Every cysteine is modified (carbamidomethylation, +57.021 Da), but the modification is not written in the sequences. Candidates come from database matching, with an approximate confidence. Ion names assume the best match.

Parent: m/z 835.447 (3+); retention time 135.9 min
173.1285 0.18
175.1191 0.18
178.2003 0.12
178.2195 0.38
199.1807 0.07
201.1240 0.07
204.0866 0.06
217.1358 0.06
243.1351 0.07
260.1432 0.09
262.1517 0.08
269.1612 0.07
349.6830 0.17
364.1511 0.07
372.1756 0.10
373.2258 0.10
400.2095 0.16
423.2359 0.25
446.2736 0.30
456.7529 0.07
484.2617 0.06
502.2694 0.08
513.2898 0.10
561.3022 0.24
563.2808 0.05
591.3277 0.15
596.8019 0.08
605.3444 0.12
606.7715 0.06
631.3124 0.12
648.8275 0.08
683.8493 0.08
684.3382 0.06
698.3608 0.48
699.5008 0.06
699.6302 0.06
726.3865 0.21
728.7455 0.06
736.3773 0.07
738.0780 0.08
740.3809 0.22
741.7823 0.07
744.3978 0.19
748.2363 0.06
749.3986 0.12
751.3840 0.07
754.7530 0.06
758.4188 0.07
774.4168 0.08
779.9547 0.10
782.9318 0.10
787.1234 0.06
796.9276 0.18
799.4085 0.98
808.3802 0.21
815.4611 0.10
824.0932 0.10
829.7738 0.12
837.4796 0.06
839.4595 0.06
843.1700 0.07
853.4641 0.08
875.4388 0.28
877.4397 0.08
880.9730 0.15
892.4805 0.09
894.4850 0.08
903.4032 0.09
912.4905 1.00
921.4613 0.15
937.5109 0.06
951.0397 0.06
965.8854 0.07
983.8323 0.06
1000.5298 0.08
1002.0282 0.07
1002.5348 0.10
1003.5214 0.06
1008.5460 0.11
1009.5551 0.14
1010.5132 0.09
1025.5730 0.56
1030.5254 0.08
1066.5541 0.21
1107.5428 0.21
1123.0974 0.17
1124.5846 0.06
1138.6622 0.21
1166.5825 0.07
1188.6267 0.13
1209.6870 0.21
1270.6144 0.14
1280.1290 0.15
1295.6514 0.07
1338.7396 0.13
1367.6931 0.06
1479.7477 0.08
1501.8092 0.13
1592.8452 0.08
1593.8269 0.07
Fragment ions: 912.4905: y_8, 799.4085: y_7, 1025.5730: y_9, 698.3608: y_6, 446.2736: y_4, 875.4388: b_7, 561.3022: y_5, 740.3809: b_12++, 1209.6870: y_11, 726.3865: b_6-H2O, 1066.5541: y_18++, 1138.6622: y_10, 744.3978: b_6, 175.1191: y_1, 796.9276: b_13++, 173.1285: internal SI-CO, 1123.0974: y_19++, 349.6830: y_6++, 400.2095: y_7++, 880.9730: y_15++, 1188.6267: y_20++, 1501.8092: y_13, 1338.7396: y_12, 829.7738: prec-NH3+++, 605.3444: y_11++, 631.3124: b_5, 1008.5460: y_9-NH3, 372.1756: internal LEE, 373.2258: b_3, 513.2898: y_9++, 815.4611: y_14++, 1002.5348: y_17++ 13C, 260.1432: b_2, 502.2694: b_4, 1479.7477: b_12, 1592.8452: b_13, 853.4641: b_14++, 894.4850: y_8-H2O, 683.8493: b_11++, 364.1511: internal YEA, 201.1240: internal SI, 1166.5825: b_9, 1002.0282: y_17++, 243.1351: internal LE, 1295.6514: b_10, 456.7529: y_8++, 1003.5214: b_8, 937.5109: y_16++, 484.2617: b_4-H2O
Suggested sequence: KMLEEIMKYEALILTHDASIR (99%)
Modified residues: none | Share of listed intensity explained: 65% | Precursor neutral mass: 2503.319 Da | Order taken from the database: A18-I20

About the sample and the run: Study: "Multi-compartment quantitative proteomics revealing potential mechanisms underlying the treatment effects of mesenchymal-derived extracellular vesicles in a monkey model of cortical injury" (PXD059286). Derived from Macaca mulatta. Conditions of this sample: material: depleted plasma; health: cortical injury of primary motor cortex; time: 14 days after injury (before second infusion). The peptides result from digestion with trypsin. For these measurements the instrument was Orbitrap Fusion Lumos and fragmentation was done by HCD.